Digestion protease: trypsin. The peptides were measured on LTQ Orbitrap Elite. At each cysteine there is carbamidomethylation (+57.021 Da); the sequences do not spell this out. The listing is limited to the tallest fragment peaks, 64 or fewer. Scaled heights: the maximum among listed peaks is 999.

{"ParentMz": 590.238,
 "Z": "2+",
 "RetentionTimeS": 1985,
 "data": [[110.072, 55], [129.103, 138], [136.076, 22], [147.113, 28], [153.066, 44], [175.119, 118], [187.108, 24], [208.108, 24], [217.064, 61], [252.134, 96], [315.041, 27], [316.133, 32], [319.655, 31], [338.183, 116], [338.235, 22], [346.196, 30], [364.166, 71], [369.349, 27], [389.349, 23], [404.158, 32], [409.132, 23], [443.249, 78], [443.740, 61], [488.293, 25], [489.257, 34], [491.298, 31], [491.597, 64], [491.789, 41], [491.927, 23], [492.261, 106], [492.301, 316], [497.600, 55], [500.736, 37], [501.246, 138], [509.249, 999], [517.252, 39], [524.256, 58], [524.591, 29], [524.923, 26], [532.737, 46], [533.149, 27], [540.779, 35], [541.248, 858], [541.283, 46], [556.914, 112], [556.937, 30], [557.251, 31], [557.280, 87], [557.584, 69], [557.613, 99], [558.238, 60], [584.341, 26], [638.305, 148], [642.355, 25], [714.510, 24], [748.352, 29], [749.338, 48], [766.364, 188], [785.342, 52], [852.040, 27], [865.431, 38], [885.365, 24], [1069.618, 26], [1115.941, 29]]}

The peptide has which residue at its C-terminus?
Residue: arginine (R).

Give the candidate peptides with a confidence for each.
S[Phospho]M[Oxidation]VQHYYR
Probability correct: 99%
Other contenders: none in contention

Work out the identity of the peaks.
mz,ion
541.248,parent-H3PO4(2+)
766.364,y5
638.305,y4
501.246,y3
175.119,y1
338.183,y2
217.064,b2-H3PO4
558.238,parent-CH4SO(2+)
110.072,imm H
749.338,y5-NH3
865.431,y6
316.133,b3-H3PO4
319.655,y4(2+)
315.041,b2
136.076,imm Y

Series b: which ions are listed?
b2.

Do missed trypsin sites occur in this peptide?
None were missed.

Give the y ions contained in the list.
y1, y2, y3, y4, y5 and y6.

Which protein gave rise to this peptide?
Ras-related protein Rab-33B (Rab33b, O35963), residues 98 to 105.